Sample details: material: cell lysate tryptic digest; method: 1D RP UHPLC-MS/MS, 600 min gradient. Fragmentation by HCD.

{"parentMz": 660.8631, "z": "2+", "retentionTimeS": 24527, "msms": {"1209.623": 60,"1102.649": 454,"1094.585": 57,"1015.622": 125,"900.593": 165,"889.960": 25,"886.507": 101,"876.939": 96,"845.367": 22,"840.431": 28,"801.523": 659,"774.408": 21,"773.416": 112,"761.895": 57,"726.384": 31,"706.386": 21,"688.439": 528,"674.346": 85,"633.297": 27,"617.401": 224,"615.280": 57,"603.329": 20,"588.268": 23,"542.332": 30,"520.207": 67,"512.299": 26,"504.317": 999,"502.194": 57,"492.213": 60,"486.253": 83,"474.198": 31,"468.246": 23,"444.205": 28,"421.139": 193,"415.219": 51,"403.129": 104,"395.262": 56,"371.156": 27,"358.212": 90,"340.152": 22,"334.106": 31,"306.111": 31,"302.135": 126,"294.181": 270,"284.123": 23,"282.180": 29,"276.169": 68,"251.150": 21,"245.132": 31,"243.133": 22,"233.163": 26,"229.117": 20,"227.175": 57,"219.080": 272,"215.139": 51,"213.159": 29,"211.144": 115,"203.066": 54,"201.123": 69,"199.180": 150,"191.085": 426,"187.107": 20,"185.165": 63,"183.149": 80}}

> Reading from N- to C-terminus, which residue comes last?
Lysine, i.e. K.

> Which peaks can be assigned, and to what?
* 294.181 = y2
* 504.317 = y4
* 617.401 = y5
* 688.439 = y6
* 801.523 = y7
* 900.593 = y8
* 1015.622 = y9
* 1102.649 = y10
* 219.080 = b2
* 306.111 = b3
* 421.139 = b4
* 520.207 = b5
* 633.297 = b6
* 276.169 = y2-H2O
* 403.129 = b4-H2O
* 502.194 = b5-H2O
* 615.280 = b6-H2O
* 191.085 = a2
* 492.213 = a5
* 183.149 = internal-LP-CO
* 185.165 = internal-VL-CO
* 203.066 = internal-SD
* 211.144 = internal-LP
* 213.159 = internal-VL
* 282.180 = internal-ALP
* 284.123 = internal-SDV-H2O
* 302.135 = internal-SDV
* 334.106 = internal-MSD
* 358.212 = internal-PIF
* 395.262 = internal-LALP
* 415.219 = internal-SDVL

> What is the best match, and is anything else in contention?
1. SMSDVLALPIFK (confidence 99%)

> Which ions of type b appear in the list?
b2, b3, b4, b5 and b6.